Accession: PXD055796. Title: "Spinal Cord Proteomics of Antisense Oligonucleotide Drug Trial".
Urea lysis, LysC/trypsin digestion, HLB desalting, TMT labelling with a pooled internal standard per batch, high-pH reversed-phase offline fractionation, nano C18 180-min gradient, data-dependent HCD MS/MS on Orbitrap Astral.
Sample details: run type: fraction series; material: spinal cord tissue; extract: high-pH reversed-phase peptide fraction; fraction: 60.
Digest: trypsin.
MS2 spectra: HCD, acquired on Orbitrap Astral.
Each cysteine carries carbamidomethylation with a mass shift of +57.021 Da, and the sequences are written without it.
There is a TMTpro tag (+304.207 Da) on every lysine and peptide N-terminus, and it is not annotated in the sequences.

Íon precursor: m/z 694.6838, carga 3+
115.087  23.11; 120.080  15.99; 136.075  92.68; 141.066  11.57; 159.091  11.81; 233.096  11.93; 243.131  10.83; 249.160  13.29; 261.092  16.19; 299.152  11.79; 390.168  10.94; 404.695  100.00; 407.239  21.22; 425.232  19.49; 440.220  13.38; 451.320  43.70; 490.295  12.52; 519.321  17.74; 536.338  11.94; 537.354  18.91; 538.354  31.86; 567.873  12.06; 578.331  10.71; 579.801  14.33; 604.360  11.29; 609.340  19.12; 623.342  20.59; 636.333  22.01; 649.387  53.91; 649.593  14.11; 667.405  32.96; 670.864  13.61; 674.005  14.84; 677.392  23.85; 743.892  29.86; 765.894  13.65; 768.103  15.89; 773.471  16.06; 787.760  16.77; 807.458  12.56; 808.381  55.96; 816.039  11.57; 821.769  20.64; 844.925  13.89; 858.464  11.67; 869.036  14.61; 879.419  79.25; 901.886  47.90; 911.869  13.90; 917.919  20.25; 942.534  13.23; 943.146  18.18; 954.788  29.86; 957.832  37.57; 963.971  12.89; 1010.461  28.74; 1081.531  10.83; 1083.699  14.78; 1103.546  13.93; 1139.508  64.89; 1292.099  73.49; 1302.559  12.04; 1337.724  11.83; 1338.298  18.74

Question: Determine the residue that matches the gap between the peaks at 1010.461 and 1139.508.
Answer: The difference is 129.047, which corresponds to glutamate (E), residue mass 129.043.

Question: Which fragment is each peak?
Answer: 136.08: Imm-Y, 451.32: y1, 538.35: y2, 649.39: y3-H2O, 667.41: y3, 808.38: b4, 879.42: b5, 1010.46: b6, 1139.51: b7, 1302.56: b8

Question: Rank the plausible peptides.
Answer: DVCEAMEYLESK
Est. probability: 0.99